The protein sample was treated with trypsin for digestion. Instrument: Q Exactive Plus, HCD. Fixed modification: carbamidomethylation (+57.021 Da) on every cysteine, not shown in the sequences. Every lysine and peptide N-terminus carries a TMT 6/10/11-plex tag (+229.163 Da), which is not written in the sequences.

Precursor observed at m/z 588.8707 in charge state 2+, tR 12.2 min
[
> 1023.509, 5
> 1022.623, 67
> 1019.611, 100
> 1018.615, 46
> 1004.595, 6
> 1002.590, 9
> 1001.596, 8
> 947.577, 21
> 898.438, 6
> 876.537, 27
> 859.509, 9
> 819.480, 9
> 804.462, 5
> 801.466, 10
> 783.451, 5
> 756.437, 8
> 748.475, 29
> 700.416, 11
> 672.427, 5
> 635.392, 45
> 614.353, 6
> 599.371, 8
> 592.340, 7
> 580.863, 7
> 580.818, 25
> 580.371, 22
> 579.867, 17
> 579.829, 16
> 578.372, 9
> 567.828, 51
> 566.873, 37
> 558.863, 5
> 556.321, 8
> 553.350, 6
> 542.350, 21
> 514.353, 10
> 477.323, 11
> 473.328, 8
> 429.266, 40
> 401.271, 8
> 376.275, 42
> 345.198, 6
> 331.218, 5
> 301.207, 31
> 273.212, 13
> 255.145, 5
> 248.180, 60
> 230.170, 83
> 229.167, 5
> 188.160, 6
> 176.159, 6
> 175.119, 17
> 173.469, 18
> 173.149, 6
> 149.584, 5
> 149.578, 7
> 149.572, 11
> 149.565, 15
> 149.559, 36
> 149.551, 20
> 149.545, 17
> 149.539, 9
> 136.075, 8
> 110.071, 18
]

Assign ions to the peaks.
mz,ion
376.28,y1 +K
477.32,y2 +T
578.37,y3 +T
635.39,y4 +G
748.48,y5 +L
876.54,y6 +Q
301.21,b1 +A
429.27,b2 +Q
542.35,b3 +L
599.37,b4 +G
700.42,b5 +T
801.47,b6 +T
859.51,y6-NH3
783.45,b6-H2O
273.21,a1
401.27,a2
514.35,a3
672.43,a5
579.87,precursor-H2O^2+
230.17,cleaved tag
580.37,precursor-H2O^2+ isotope

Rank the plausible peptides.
{"AQLGTTK": 0.85, "AQIGTTK": 0.10}